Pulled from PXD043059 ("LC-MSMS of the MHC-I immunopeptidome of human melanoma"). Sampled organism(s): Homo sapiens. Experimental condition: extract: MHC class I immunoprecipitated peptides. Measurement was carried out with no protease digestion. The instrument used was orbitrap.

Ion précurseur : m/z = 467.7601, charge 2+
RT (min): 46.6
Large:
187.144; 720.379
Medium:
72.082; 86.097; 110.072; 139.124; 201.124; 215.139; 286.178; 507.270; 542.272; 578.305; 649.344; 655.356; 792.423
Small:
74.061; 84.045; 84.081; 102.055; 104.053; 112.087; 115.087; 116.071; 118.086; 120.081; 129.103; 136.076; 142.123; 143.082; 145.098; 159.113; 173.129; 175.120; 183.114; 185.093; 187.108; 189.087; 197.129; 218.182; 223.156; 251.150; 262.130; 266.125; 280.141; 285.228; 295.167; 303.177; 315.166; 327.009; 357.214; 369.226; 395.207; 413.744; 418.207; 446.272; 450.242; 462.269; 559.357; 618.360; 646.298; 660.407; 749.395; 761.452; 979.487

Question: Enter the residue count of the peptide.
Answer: 10 residues.

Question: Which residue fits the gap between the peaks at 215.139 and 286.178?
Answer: The difference is 71.039, which corresponds to alanine (A), residue mass 71.037.

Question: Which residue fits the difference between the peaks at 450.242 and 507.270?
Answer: The spacing of 57.028 matches glycine (G), whose residue mass is 57.021.

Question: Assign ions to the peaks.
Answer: 720.38 -> y8; 187.14 -> a2; 215.14 -> b2; 649.34 -> y7; 578.31 -> y6; 507.27 -> y5; 86.10 -> Imm-L/I; 286.18 -> b3; 175.12 -> y1; 120.08 -> Imm-F; 143.08 -> internal AA; 74.06 -> a1; 115.09 -> internal AA-CO; 450.24 -> y4; 197.13 -> b2-H2O; 303.18 -> y3; 112.09 -> Imm-R-NH3; 357.21 -> b4

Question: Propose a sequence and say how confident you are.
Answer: TIAAAGFAGR
Match confidence: near certain
Other contenders: none

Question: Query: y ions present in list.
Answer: y1, y3, y4, y5, y6, y7 and y8.

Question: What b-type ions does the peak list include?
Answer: b2, b3 and b4.